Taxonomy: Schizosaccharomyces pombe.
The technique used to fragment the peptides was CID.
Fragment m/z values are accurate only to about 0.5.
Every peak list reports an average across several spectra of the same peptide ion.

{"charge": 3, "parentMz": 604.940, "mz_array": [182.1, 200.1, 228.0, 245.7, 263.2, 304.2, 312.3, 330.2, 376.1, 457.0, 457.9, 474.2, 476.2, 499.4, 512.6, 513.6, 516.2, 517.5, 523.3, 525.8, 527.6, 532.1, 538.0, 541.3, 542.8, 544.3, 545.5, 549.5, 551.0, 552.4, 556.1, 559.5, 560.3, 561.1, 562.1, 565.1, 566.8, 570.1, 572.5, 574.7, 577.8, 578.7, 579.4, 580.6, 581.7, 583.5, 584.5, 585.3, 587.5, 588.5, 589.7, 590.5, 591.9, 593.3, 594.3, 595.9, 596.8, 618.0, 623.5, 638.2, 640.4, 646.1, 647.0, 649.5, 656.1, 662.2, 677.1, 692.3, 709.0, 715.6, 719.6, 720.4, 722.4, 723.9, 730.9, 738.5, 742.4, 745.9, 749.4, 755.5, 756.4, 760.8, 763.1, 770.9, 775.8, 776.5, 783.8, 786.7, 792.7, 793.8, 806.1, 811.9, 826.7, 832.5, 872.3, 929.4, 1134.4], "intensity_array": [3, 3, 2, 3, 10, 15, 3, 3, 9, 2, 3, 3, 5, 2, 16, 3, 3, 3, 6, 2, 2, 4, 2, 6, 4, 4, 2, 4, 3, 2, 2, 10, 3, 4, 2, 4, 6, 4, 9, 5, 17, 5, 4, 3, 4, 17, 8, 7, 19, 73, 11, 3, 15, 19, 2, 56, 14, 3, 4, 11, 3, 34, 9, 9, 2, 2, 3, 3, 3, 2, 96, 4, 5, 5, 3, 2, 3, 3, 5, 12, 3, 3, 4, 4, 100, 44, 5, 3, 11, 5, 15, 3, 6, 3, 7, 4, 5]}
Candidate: DM[Oxidation]LFDPC[Carbamidomethyl]VFRPDER [90%]
Mods: oxidation on M2 and carbamidomethylation on C7
Monoisotopic mass: 1811.7971 Da
Matched intensity: 42%
Bonds covered: 6 of 13
Protein: DNA-directed RNA polymerase III subunit rpc8 (rpc25, O94285)
Protein positions: 112-125
Taxon: Schizosaccharomyces pombe
Marked peaks:
b_2	263.2
y_2	304.2
b_3	376.1
y_4	516.2
b_4	523.3
y_9²⁺	588.5
b_5	638.2
y_10²⁺	646.1
b_10²⁺	649.5
y_11²⁺	719.6
b_12²⁺	755.5
y_12²⁺	775.8